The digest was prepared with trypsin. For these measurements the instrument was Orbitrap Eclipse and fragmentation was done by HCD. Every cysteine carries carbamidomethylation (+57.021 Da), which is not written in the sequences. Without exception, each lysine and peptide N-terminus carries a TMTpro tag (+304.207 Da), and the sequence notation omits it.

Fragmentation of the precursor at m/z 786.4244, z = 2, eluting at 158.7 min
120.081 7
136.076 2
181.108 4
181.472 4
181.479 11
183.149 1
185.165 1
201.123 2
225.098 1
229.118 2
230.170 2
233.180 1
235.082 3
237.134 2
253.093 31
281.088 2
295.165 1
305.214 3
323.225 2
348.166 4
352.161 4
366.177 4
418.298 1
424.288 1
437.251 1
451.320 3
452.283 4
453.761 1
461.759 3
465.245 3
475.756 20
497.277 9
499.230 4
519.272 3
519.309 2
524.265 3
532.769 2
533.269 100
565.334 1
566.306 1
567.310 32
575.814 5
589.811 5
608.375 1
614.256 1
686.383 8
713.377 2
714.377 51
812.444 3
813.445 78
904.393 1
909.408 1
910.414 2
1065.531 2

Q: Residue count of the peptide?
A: The peptide is 10 residues long.

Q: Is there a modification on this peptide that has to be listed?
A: None.

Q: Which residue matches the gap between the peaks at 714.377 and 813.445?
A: For a gap of 99.068, the match is valine (V), with residue mass 99.068.

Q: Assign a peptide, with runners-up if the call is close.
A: FDFVHDLVLY (prob. 0.99)

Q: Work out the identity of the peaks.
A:
| m/z | ion |
|---|---|
| 295.165 | y2 |
| 452.283 | b1 |
| 567.310 | b2 |
| 714.377 | b3 |
| 813.445 | b4 |
| 475.756 | b5++ |
| 1065.531 | b6 |
| 533.269 | b6++ |
| 589.811 | b7++ |
| 524.265 | b6-H2O++ |
| 424.288 | a1 |
| 686.383 | a3 |
| 201.123 | DL-CO internal |
| 225.098 | HD-CO internal |
| 229.118 | DL internal |
| 237.134 | VH internal |
| 253.093 | HD internal |
| 352.161 | VHD internal |
| 366.177 | HDL internal |
| 465.245 | VHDL internal |
| 499.230 | DFVH internal |
| 120.081 | imm F |
| 136.076 | imm Y |
| 305.214 | intact tag |

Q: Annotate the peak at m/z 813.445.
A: mz=813.445; ion=b4; description=the first 4 residues (FDFV), charge 1+

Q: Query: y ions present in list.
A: y2.

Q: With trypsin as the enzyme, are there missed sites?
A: No site was missed.

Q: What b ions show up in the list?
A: b1, b2, b3, b4, b5, b6 and b7.